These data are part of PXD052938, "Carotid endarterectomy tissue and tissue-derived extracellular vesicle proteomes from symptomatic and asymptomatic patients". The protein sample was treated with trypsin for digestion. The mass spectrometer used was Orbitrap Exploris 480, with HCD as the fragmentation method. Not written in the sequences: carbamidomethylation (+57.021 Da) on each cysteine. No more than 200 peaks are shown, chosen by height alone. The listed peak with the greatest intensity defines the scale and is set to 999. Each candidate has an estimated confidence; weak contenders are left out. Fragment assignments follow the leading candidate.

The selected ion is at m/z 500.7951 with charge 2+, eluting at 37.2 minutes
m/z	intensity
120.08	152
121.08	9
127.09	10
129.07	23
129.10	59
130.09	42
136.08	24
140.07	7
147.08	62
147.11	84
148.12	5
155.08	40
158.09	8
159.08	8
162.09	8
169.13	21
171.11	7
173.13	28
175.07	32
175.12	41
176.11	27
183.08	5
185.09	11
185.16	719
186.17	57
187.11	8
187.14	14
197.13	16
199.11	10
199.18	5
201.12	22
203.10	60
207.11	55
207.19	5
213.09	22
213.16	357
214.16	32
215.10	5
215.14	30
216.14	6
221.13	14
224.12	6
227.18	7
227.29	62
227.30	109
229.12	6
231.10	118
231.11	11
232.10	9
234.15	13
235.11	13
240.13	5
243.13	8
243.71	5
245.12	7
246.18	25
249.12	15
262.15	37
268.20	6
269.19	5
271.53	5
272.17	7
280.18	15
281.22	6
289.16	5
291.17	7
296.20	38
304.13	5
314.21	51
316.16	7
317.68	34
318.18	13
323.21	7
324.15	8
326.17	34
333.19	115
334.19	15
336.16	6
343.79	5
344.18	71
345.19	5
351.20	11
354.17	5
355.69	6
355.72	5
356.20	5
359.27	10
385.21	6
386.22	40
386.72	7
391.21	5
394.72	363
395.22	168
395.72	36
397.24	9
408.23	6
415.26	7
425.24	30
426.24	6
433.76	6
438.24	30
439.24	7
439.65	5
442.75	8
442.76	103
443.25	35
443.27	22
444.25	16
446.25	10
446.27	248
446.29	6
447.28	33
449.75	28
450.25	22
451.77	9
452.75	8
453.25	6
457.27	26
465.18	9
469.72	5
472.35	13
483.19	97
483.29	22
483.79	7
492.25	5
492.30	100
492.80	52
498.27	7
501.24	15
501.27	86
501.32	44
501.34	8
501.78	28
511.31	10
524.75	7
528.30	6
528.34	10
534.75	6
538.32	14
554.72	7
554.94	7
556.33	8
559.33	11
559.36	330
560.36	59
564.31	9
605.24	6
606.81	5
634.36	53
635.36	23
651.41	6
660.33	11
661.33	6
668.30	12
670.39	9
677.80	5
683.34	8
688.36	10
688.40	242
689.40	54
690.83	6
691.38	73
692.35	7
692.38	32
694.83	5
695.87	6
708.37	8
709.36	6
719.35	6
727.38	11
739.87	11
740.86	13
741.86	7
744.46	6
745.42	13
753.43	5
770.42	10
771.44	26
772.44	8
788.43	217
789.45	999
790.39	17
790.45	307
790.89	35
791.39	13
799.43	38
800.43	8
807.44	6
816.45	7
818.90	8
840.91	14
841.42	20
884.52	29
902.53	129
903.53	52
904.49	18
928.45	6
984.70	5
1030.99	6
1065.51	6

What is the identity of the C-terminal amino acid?
That is lysine (K).

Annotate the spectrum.
y1 +K = 147.11, y2 +S = 234.15, y3 +G = 291.17, y4 +F = 438.24, y6 +PV = 634.36, y6^2+ = 317.68, y7 +G = 691.38, y8 +P = 788.43, y8^2+ = 394.72, b2 +LV = 213.16, y1-18 = 129.10, y1-17 = 130.09, y8-18 = 770.42, b5-18 = 446.27, a2 = 185.16, internal-VPGP = 351.20, internal-PGPVF = 498.27, Imm-F = 120.08, Imm-F 13C = 121.08, y1 13C = 148.12, a2 13C = 186.17, b2 13C = 214.16, y6^2+ 13C = 318.18, y8^2+ 13C = 395.22, y8^2+ 13C2 = 395.72, y4 13C = 439.24, b5-18 13C = 447.28, y6 13C = 635.36, y7 13C = 692.38

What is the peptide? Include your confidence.
LVPGPVFGSK, probability 99%

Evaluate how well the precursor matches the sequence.
Calculated m/z: 500.7949; error: +0.3 ppm.

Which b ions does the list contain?
b2.

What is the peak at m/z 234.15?
m/z 234.15 is labelled y2, which refers to the last 2 residues (SK), charge 1+.

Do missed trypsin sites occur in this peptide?
It has none.